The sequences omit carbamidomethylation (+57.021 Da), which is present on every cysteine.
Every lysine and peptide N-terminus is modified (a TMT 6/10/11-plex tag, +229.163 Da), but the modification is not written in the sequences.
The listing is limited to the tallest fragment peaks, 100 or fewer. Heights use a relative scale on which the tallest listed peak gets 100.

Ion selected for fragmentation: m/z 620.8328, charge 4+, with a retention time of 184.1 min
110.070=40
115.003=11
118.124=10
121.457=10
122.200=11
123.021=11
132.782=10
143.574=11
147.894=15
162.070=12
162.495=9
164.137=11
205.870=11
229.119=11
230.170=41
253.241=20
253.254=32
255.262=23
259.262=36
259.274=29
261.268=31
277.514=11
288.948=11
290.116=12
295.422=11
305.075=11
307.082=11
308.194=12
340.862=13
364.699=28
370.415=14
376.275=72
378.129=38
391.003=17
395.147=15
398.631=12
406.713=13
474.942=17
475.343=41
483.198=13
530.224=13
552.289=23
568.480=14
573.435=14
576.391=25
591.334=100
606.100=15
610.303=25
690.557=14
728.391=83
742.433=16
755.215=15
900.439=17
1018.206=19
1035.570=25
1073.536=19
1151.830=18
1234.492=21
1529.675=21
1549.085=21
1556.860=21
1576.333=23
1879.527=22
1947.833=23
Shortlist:
* FVDHIFDDVVIDEMTVK (90%)
Modifications: only the fixed ones
Formula: C108[13C]8H180N22[15N]2O33S
Calculated mass: 2479.3074 Da
Mass error: -2.2 ppm
Intensity explained: 36%
Bond coverage: 6 of 16
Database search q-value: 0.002
Neutral mass: 2479.302 Da
Peak identities:
110.070	imm. H
230.170	tag ion
364.699	b4^2
376.275	y1
378.129	FDD internal
475.343	y2
552.289	b7^2
576.391	y3
591.334	b3
728.391	b4

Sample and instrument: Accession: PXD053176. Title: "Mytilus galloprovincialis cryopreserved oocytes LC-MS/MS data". Organism: Mytilus galloprovincialis. Sample conditions: material: oocytes; multiplexed conditions: seawater control, DMSO 1.5 M, ethylene glycol 1.5 M, each cryoprotectant with flash freezing or monitored slow freezing; fraction: 5. Protease for the digest: trypsin. Instrument for these spectra: LTQ Orbitrap Elite.